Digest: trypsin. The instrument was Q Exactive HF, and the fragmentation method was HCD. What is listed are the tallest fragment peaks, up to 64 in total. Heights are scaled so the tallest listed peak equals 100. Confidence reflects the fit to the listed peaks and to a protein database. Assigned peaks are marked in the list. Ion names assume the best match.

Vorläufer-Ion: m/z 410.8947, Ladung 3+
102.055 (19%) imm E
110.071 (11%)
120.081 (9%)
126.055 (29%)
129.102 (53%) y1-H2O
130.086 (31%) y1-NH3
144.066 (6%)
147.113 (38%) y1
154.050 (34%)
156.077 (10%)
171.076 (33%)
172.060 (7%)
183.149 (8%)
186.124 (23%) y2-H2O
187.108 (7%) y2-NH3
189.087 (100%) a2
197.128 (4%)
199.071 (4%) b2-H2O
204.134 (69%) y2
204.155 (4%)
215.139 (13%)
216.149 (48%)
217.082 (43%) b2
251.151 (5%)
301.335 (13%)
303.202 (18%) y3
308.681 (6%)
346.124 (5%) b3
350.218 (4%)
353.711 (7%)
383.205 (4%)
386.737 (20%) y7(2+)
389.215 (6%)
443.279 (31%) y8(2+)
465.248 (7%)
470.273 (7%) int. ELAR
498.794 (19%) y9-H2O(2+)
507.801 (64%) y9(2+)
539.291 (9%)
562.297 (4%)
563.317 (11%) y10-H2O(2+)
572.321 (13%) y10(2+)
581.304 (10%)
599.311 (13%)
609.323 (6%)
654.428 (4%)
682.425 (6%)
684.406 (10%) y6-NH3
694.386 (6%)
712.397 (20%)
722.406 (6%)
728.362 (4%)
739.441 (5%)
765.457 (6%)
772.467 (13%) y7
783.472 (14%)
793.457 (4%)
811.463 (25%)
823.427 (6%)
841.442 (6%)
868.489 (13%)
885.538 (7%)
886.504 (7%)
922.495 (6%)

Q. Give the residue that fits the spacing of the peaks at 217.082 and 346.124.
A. The two peaks differ by 129.042; this matches glutamate (E), residue mass 129.043.

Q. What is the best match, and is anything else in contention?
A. SEELAREIVGK (high)

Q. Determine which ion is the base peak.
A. m/z 189.087: a2, the first 2 residues (SE), charge 1+, minus CO.